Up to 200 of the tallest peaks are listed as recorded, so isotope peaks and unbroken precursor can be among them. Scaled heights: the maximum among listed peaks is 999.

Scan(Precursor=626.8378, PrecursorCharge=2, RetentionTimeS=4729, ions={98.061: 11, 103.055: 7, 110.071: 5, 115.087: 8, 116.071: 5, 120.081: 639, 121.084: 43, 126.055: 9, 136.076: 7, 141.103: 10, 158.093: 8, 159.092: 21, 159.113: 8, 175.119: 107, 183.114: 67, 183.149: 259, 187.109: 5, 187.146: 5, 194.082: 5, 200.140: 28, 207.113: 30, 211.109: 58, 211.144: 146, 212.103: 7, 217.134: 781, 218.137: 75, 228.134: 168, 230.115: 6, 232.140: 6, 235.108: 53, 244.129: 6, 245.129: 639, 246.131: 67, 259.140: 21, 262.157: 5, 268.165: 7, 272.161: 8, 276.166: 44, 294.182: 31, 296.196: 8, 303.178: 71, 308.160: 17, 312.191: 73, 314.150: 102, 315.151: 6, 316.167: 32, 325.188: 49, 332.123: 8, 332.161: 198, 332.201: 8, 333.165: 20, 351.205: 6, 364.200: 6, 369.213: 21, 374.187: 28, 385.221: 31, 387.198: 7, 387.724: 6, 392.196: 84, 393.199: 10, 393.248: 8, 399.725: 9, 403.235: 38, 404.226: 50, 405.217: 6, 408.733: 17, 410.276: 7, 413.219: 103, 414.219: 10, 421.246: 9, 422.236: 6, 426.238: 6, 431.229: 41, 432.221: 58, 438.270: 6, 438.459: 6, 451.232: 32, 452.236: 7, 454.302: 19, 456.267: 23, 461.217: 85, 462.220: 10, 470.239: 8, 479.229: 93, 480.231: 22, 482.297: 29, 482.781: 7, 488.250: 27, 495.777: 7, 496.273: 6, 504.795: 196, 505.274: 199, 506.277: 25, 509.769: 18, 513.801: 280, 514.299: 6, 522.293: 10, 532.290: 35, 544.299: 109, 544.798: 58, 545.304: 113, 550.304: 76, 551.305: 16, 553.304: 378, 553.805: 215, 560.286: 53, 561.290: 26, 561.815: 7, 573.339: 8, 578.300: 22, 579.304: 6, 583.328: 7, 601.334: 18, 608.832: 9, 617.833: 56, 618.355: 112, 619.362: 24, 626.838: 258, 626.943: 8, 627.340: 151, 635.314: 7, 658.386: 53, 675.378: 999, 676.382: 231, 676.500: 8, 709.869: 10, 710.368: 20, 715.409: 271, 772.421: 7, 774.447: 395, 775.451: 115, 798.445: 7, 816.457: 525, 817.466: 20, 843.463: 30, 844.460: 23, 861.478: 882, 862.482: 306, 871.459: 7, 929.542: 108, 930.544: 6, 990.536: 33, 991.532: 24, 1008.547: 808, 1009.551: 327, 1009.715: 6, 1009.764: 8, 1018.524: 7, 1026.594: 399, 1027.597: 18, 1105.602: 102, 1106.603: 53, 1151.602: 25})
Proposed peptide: FPFSVGLTQSR(+14.02) 55% / anything else 45%
Explained peaks: 120.081 immonium F | 121.084 immonium F iso1 | 159.113 internal SV-CO | 187.109 internal SV | 207.113 internal FS-CO | 212.103 internal TQ-H2O | 217.134 a2 | 218.137 a2 iso1 | 230.115 internal TQ | 235.108 internal FS | 244.129 internal SVG | 245.129 b2 | 246.131 b2 iso1 | 259.140 y2-NH3 | 272.161 internal GLT | 276.166 y2 | 314.150 internal PFS-H2O | 315.151 internal PFS-H2O iso1 | 332.161 internal PFS | 333.165 internal PFS iso1 | 364.200 a3 | 374.187 b3-H2O | 387.198 y3-NH3 | 387.724 y7++ | 392.196 b3 | 393.199 b3 iso1 | 404.226 y3 | 422.236 y8-H2O++ | 431.229 internal PFSV | 451.232 a4 | 452.236 a4 iso1 | 461.217 b4-H2O | 462.220 b4-H2O iso1 | 479.229 b4 | 480.231 b4 iso1 | 488.250 y4-NH3 | 495.777 y9-H2O++ | 505.274 y4 | 506.277 y4 iso1 | 544.299 y10-H2O++ | 544.798 y10-H2O++ iso1 | 550.304 a5 | 551.305 a5 iso1 | 553.304 y10++ | 553.805 y10++ iso1 | 560.286 b5-H2O | 561.290 b5-H2O iso1 | 578.300 b5 | 579.304 b5 iso1 | 601.334 y5-NH3 | 617.833 precursor-H2O++ | 618.355 y5 | 619.362 y5 iso1 | 626.838 precursor++ | 627.340 precursor++ iso1 | 635.314 b6 | 675.378 y6 | 676.382 y6 iso1 | 774.447 y7 | 775.451 y7 iso1 | 843.463 y8-H2O | 844.460 y8-H2O iso1 | 861.478 y8 | 862.482 y8 iso1 | 990.536 y9-H2O | 991.532 y9-H2O iso1 | 1008.547 y9 | 1009.551 y9 iso1 | 1105.602 y10 | 1106.603 y10 iso1

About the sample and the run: Origin (species): Methylocystis hydrogenophila. Conditions of this sample: strain: SC2; material: cells. The protein sample was treated with trypsin for digestion. MS instrument: Q Exactive.